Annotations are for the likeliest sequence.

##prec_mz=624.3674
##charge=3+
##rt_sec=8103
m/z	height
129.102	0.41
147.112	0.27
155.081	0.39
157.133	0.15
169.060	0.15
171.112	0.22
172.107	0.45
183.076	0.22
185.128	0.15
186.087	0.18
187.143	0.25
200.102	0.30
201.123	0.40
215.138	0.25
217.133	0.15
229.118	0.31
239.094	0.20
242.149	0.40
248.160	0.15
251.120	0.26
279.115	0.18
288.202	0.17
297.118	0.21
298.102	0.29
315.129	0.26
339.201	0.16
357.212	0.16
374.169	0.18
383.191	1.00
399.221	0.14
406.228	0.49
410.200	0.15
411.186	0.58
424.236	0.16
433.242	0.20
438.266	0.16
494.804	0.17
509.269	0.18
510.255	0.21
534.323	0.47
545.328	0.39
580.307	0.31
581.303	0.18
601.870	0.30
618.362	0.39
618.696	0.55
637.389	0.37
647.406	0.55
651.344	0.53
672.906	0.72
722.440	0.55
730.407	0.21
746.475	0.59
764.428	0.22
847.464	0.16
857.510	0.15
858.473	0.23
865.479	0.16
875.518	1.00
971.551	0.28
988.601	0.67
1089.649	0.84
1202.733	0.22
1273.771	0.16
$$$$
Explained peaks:
* 129.102 = y1-H2O
* 147.112 = y1
* 157.133 = AL-CO internal
* 171.112 = VA internal
* 172.107 = a2
* 183.076 = b2-NH3
* 185.128 = AL internal
* 187.143 = LT-CO internal
* 200.102 = b2
* 201.123 = DI-CO internal
* 215.138 = LT internal
* 229.118 = DI internal
* 242.149 = VAA internal
* 248.160 = y2
* 297.118 = b3-H2O
* 298.102 = b3-NH3
* 315.129 = b3
* 357.212 = AALT internal
* 399.221 = ADIV internal
* 406.228 = y4
* 410.200 = b4-H2O
* 411.186 = b4-NH3
* 438.266 = y8(2+)
* 494.804 = y9(2+)
* 509.269 = b5-H2O
* 510.255 = b5-NH3
* 534.323 = y5
* 545.328 = y10(2+)
* 580.307 = b6-H2O
* 601.870 = y11(2+)
* 618.362 = p-H2O(3+)
* 618.696 = p-H2O(3+)+i
* 637.389 = y12(2+)
* 647.406 = y6
* 651.344 = b7-H2O
* 672.906 = y13(2+)
* 722.440 = y14(2+)
* 746.475 = y7
* 764.428 = b8-H2O
* 857.510 = y8-H2O
* 865.479 = b9-H2O
* 875.518 = y8
* 988.601 = y9
* 1089.649 = y10
* 1202.733 = y11
* 1273.771 = y12
Match: QADIVAALTLEVLKGTTK
ID confidence: secure, 99%
Next best: nothing close
Modified residues: none | Formula: C83H147N21O27 | Calculated mass: 1870.0775 Da | Precursor mass error: +1.5 ppm | Matched intensity: 78% | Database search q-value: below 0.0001 | From protein: Histidine ammonia-lyase (HAL, P42357) | Location: 329-346 | Taxon: Homo sapiens | Measured neutral mass: 1870.080 Da

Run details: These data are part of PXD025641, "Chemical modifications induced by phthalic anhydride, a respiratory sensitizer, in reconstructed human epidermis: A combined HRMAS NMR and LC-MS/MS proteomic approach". Sample from Homo sapiens. Experimental condition: material: reconstructed human epidermis. The proteins were cleaved with trypsin. Acquisition was done on Q Exactive HF.